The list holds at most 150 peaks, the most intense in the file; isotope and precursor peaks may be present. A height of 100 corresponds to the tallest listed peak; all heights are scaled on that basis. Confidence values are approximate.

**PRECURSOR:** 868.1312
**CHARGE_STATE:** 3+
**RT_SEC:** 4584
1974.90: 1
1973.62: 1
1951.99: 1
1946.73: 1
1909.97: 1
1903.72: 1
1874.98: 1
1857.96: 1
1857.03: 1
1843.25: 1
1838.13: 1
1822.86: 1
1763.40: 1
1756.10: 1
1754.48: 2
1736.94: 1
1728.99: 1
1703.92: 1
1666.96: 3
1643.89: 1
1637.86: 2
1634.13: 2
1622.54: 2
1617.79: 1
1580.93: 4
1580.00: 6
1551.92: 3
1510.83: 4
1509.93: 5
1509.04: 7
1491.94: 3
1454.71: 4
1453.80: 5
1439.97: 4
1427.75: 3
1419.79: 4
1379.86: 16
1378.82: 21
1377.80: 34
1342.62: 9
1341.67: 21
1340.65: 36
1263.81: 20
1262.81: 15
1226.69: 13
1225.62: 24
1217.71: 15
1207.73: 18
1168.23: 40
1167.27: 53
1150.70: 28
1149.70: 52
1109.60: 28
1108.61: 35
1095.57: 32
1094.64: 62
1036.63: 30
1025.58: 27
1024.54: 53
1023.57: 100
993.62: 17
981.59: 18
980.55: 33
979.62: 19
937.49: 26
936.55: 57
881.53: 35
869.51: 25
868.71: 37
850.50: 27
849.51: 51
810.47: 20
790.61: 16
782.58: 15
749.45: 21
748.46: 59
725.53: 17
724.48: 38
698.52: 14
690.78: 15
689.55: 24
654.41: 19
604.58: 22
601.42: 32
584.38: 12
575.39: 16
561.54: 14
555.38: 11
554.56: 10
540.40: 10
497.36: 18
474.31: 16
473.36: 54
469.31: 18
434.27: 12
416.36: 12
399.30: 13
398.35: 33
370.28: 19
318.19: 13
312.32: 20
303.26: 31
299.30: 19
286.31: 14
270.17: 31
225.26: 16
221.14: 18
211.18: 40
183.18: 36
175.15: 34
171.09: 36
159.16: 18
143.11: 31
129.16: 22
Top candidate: GLVGAVARPTGGIIDMASSTFQGIQR (confidence 0.99)
Monoisotopic mass: 2601.3697 Da; Bond coverage: 20 of 25; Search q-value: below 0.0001; From protein: Intermembrane lipid transfer protein VPS13C (Vps13c, Q8BX70); Protein positions: 3553-3578; Protein's organism: Mus musculus; Neutral mass: 2601.372 Da; Order not fixed by the main ion series: G1-L2, G4-A5, A7-R8, P9-G11
Annotation:
1023.57	y9
1094.64	y10
748.46	y6
936.55	y8
473.36	y4
1024.54	y9 isotope
1167.27	y23^2+
1149.70	b13
849.51	y7
724.48	b8
1340.65	y12
171.09	b2
1377.80	b15
175.15	y1
398.35	b5
601.42	y5
1095.57	y10 isotope
270.17	b3
303.26	y2
143.11	a2
1036.63	b12
850.50	y7 isotope
937.49	y8 isotope
689.55	b15^2+
1225.62	y11
1378.82	b15 isotope
749.45	y6 isotope
1341.67	y12 isotope
370.28	a5
979.62	b11
299.30	a4
497.36	b6
1207.73	y24-18^2+ or y11-18
725.53	b8 isotope
575.39	b13^2+
474.31	y4 isotope
790.61	b17^2+
1262.81	b14
1226.69	y11 isotope
416.36	y3
584.38	y5-17
540.40	a7
1509.04	b16
1580.00	b17
1453.80	y13
1509.93	b16 isotope
1454.71	y13 isotope
1580.93	b17 isotope
1491.94	b16-17
1551.92	a17
1666.96	b18

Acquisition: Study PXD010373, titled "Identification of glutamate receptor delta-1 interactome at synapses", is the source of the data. The sample derives from Mus musculus. Sample details: strain: Swiss; material: brain synaptic membrane fraction; time: postnatal day 15; extract: immunoprecipitation, on-bead tryptic digest. Digested with trypsin. MS/MS on Orbitrap Fusion Lumos, fragmentation by HCD. Low-resolution MS/MS; allow 0.5 m/z on fragment masses.